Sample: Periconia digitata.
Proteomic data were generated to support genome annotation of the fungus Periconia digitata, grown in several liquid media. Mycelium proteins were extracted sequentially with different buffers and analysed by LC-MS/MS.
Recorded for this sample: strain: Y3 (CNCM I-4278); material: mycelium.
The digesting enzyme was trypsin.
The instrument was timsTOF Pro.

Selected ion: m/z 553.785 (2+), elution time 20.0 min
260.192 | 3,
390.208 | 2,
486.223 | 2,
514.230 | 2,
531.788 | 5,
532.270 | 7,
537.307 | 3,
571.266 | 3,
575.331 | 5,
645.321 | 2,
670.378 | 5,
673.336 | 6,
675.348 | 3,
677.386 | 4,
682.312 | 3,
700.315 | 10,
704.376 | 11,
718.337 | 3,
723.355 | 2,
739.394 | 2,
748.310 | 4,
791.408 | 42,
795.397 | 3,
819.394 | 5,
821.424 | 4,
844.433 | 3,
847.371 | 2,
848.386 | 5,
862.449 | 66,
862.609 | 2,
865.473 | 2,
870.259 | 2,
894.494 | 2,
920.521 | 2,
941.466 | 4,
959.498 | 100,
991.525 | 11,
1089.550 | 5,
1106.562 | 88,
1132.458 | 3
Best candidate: FPASESVEIK (confidence 99%)
Mods: none
Calculated monoisotopic mass: 1105.5655 Da
Bonds covered: 7 of 9
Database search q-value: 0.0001
Neutral mass: 1105.555 Da
Residues whose order the peaks leave open: S6-V7, I9-K10
Labelled peaks: 260.192 -> y2; 514.230 -> b5-H2O; 571.266 -> PASESV internal; 575.331 -> y5; 700.315 -> b7-H2O; 704.376 -> y6; 718.337 -> b7; 791.408 -> y7; 844.433 -> y8-H2O; 847.371 -> b8; 862.449 -> y8; 959.498 -> y9; 1106.562 -> precursor